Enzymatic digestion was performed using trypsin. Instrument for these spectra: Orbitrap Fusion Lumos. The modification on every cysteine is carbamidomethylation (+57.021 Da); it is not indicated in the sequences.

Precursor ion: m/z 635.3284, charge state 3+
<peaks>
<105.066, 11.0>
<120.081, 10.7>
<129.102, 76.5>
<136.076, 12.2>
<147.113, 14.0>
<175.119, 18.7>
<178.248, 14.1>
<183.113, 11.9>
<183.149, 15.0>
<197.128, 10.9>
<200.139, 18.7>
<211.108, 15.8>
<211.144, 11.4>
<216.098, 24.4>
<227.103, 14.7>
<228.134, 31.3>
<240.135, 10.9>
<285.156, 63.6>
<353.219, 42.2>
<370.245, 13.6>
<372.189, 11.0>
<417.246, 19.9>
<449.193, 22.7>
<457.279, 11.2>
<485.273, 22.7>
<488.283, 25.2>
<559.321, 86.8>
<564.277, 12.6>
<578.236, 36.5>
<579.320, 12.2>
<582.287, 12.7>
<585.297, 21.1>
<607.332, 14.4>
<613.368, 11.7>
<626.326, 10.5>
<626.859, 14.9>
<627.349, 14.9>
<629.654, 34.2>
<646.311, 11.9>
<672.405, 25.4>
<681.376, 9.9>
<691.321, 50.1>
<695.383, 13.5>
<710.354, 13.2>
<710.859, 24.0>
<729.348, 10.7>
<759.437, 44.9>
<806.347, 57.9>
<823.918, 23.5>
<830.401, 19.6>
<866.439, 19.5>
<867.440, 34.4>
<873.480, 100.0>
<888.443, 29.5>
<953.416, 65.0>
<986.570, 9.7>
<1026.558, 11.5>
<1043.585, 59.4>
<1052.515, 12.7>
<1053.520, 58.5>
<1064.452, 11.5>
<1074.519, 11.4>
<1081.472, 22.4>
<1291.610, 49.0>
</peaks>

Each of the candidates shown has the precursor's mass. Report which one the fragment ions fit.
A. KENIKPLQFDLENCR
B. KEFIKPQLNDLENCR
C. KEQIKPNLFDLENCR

Which one? A, KENIKPLQFDLENCR. The counts of b and y ions that match are 16 for A, 8 for B and 9 for C.

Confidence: near certain
Fragment matches: immonium F 120.081, y1 175.119, b2-H2O 240.135, b3 372.189, y3 449.193, a4 457.279, b4 485.273, y4 578.236, b10++ 607.332, b5 613.368, precursor-NH3+++ 629.654, y10++ 646.311, y5 691.321, y11++ 710.354, y6 806.347, y13++ 823.918, y14++ 888.443, y7 953.416, y8-NH3 1064.452, y8 1081.472, y10 1291.610
Probable co-eluting peptide: LNGLNSIAAAQAK (2+, m/z 635.86): y1 147.113, b2 228.134, b3 285.156, y4 417.246, y5 488.283, y6 559.321, y7 672.405, y8 759.437, y9 873.480, y10 986.570, y11 1043.585